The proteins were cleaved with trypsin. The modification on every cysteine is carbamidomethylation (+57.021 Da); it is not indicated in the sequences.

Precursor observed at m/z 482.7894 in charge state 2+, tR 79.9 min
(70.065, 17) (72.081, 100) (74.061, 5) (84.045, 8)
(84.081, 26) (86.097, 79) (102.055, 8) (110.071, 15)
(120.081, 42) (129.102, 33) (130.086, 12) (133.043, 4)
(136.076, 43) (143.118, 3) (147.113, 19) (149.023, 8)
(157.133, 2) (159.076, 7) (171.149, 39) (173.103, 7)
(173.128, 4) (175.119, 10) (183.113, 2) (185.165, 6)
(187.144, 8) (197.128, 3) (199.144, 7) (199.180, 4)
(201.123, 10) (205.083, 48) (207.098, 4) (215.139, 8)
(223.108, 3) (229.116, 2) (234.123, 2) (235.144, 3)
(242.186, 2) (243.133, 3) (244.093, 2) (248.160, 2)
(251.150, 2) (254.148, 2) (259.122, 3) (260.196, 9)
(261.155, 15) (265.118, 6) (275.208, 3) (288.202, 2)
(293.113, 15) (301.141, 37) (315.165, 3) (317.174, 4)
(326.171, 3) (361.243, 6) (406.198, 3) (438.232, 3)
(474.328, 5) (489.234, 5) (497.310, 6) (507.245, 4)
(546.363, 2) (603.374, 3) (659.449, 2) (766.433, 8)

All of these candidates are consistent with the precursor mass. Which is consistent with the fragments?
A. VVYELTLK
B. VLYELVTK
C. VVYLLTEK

A. For the b and y ions, the match counts are 7 for A, 2 for B and 4 for C.

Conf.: 0.99
What each peak is: {"imm(V)": 72.081, "imm(L/I)": 86.097, "imm(Y)": 136.076, "a2+": 171.149, "y1-H2O+": 129.102, "imm(K-NH3)": 84.081, "y1+": 147.113, "int. YE": 293.113, "y1-NH3+": 130.086, "y2+": 260.196, "imm(E-H2O)": 84.045, "int. LT-CO": 187.144, "int. LT": 215.139, "y6+": 766.433, "imm(E)": 102.055, "b2+": 199.144, "y3+": 361.243, "int. YE-CO": 265.118, "imm(T)": 74.061, "y4+": 474.328, "int. YELT": 507.245, "int. LT-H2O": 197.128, "int. YEL": 406.198, "y5+": 603.374, "int. EL": 243.133, "y2-H2O+": 242.186}